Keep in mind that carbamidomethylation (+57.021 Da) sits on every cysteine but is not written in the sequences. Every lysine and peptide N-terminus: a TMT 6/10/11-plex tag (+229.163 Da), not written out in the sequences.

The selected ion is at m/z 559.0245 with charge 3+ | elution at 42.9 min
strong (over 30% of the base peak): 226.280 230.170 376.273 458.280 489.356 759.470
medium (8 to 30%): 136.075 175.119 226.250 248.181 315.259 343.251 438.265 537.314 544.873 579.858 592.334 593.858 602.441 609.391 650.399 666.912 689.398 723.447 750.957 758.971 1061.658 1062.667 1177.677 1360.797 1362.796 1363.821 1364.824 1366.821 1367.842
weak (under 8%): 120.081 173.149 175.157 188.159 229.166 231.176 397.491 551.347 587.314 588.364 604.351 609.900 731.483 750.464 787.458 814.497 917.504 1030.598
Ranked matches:
- LDEKELLK [0.99]
Formula: C68[13C]12H138N13[15N]3O21 | Precursor error: -1.2 ppm | Explained intensity: 39% | Cleavages seen: 7 of 7
Assignments:
230.17,tag ion
376.27,y1
458.28,b2
489.36,y2
609.39,y6++
537.31,b5++
343.25,b1
602.44,y3
593.86,b6++
315.26,a1
650.40,b7++
666.91,y7++
544.87,y5++
731.48,y4
587.31,b3
231.18,tag ion iso1

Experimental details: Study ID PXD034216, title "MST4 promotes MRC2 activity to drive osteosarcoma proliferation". Biological source: Homo sapiens. Sample conditions: strain: SaOS-2; material: osteosarcoma cells; tmt mix: MST4 overexpression and empty vector control, three replicates each. Digested with trypsin. Spectra from Orbitrap Fusion, fragmentation method HCD.